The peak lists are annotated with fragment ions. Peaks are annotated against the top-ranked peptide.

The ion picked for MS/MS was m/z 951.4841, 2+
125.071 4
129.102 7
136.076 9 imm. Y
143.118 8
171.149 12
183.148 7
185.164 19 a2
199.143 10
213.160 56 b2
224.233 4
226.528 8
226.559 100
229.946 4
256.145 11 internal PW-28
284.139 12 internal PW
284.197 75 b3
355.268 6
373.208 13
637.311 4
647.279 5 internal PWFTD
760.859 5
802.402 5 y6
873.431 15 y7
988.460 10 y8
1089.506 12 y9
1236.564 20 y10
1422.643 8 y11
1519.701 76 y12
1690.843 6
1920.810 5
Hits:
- IVAVPWFTDAGMLYYR, very high, 99%
Formula: C92H132N20O22S
Theoretical neutral mass: 1900.9546 Da
Mass error: -0.5 ppm
Intensity explained: 62%
Organism: Fervidobacterium gondwanense
Measured neutral mass: 1900.954 Da

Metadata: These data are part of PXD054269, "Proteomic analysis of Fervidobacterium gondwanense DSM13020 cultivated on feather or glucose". The sample under study is from Fervidobacterium gondwanense DSM 13020. Recorded for this sample: strain: DSM 13020; genome: CP126501. Protease used: trypsin. These spectra were measured on Orbitrap Exploris 480.